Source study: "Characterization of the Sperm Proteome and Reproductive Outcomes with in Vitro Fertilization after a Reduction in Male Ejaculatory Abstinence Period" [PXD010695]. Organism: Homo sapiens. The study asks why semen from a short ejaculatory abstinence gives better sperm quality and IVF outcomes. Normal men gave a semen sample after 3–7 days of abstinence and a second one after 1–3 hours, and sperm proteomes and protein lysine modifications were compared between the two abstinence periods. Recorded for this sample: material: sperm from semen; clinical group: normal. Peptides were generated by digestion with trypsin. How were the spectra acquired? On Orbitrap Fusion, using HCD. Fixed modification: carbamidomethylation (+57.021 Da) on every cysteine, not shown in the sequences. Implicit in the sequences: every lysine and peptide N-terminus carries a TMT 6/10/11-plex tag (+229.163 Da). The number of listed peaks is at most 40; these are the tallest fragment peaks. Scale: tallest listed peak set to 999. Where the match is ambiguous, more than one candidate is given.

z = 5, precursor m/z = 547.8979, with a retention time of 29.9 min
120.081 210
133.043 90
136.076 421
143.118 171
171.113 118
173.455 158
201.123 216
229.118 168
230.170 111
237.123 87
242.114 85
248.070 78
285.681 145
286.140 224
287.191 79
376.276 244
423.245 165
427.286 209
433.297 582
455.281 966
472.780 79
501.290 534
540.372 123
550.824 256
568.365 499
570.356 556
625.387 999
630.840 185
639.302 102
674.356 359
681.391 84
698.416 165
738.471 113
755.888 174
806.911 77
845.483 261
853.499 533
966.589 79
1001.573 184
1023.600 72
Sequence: GPAIGIDLGTTYSCVGVFQHGK, probability 99%
Mass error: +0.5 ppm; Cleavages seen: 19 of 21; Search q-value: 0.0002; From protein: Heat shock-related 70 kDa protein 2 (HSPA2, P54652); Species: Homo sapiens; Order not fixed by the main ion series: P2-A3
Matched peaks: 625.387 (b5); 455.281 (b3); 433.297 (y2); 570.356 (y3); 501.290 (y7(2+)); 853.499 (b7); 568.365 (b4); 136.076 (imm. Y); 674.356 (y10(2+)); 845.483 (y5); 550.824 (y8(2+)); 376.276 (y1); 286.140 (int(GID)); 201.123 (int(ID-CO)); 120.081 (imm. F); 427.286 (a3); 630.840 (y9(2+)); 1001.573 (y7); 755.888 (y11(2+)); 143.118 (int(IG-CO)); 229.118 (int(ID)); 698.416 (y4); 423.245 (y5(2+)); 285.681 (y3(2+)); 540.372 (a4); 171.113 (int(IG)); 738.471 (b6); 230.170 (whole tag); 133.043 (imm. C(cam)); 681.391 (y4-NH3); 287.191 (b1); 966.589 (b8); 472.780 (y6(2+)); 248.070 (int(SC)); 1023.600 (b9)